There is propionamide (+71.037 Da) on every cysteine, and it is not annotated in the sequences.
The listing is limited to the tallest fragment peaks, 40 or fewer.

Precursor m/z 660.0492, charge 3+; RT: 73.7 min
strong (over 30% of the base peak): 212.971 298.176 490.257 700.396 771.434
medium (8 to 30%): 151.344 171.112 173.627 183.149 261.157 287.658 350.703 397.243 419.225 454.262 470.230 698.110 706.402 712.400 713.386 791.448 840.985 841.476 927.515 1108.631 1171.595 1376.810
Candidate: (fo)-GIVVGIKLDQGVAPLAGTNK (prob. 0.80) / something unlisted (prob. 0.20)
Neutral mass: 1977.126 Da
Annotated peaks:
700.396  y7
298.176  b3
771.434  y8
490.257  y5
791.448  y16++
840.985  y17++
927.515  y10
706.402  y14++
454.262  b5
397.243  b4
350.703  y7++
1108.631  b11
261.157  y2
419.225  y4
171.112  a2

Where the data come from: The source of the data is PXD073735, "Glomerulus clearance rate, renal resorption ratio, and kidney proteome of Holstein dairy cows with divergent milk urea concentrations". Sample origin: Bos taurus. Sample conditions: strain: German Holstein; material: kidney cortex and medulla; medium: total mixed ration, 15% crude protein. The digesting enzyme was trypsin. The spectra were recorded on Q Exactive HF.